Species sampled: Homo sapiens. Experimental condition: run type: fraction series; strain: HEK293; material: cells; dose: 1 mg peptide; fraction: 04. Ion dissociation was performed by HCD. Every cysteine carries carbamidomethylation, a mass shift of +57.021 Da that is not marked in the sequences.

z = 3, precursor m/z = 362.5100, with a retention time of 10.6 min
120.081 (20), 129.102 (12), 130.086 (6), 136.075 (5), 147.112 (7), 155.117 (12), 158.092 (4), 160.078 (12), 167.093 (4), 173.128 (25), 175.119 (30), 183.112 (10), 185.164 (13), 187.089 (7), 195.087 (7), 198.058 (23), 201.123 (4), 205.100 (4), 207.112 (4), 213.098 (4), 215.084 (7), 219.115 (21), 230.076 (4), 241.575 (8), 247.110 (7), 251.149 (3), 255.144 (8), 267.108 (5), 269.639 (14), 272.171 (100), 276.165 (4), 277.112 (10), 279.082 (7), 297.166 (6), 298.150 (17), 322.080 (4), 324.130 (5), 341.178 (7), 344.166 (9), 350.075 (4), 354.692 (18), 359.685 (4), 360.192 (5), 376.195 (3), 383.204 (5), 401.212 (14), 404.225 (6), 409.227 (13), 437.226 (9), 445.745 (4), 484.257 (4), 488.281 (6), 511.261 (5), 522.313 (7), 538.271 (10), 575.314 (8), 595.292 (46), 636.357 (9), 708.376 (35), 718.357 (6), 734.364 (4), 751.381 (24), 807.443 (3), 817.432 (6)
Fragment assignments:
m/z 175.119: y1
m/z 272.171: y2
m/z 401.212: y3
m/z 538.271: y4
m/z 269.639: y4(2+)
m/z 595.292: y5
m/z 298.150: y5(2+)
m/z 708.376: y6
m/z 354.692: y6(2+)
m/z 807.443: y7
m/z 404.225: y7(2+)
m/z 279.082: b2
m/z 158.092: y1-NH3
m/z 255.144: y2-NH3
m/z 383.204: y3-H2O
m/z 215.084: b2-CH4SO
m/z 484.257: b5-CH4SO
m/z 341.178: p-CH4SO(3+)
m/z 167.093: internal GH-CO
m/z 195.087: internal GH
m/z 267.108: internal HE
m/z 324.130: internal GHE
Suggested sequence: M[Oxidation]MVLGHEPR (55%); alternatively MM[Oxidation]VLGHEPR (40%)
These differ only in where the modification sits.
Protein's organism: Homo sapiens